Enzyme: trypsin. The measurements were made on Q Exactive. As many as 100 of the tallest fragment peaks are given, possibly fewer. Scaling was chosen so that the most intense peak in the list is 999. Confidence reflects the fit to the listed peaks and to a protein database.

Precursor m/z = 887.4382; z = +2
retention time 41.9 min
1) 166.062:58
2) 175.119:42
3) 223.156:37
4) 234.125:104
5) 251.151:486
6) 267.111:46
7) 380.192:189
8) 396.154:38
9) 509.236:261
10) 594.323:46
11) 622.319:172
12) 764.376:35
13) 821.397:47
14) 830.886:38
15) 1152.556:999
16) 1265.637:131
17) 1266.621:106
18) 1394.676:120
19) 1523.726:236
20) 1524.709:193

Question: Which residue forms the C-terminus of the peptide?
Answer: R = arginine.

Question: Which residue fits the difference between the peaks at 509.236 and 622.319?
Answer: The residue matching the gap of 113.083 is leucine or isoleucine (L/I), residue mass 113.084.

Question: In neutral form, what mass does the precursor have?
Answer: A neutral mass of 1772.862 Da follows from (m/z − 1.00728) × 2.

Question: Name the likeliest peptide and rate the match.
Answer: LHEELPYASTVETER
Chance of being right: 99%
Other contenders: -

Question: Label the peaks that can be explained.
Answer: y10 at 1152.556; b2 at 251.151; b4 at 509.236; y13 at 1523.726; b3 at 380.192; b5 at 622.319; y11 at 1265.637; y12 at 1394.676; y7 at 821.397; a5 at 594.323; int(HE) at 267.111; y1 at 175.119; y14++ at 830.886; int(HEE) at 396.154; a2 at 223.156

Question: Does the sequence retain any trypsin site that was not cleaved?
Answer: Missed cleavages: none.

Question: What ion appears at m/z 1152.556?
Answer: m/z 1152.556 corresponds to y10, i.e. the last 10 residues (PYASTVETER), charge 1+.

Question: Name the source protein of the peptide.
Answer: GTPase Era (era, Q57E79), residues 216 to 230.

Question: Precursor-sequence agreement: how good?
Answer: +2.1 ppm, based on a calculated m/z of 887.4363.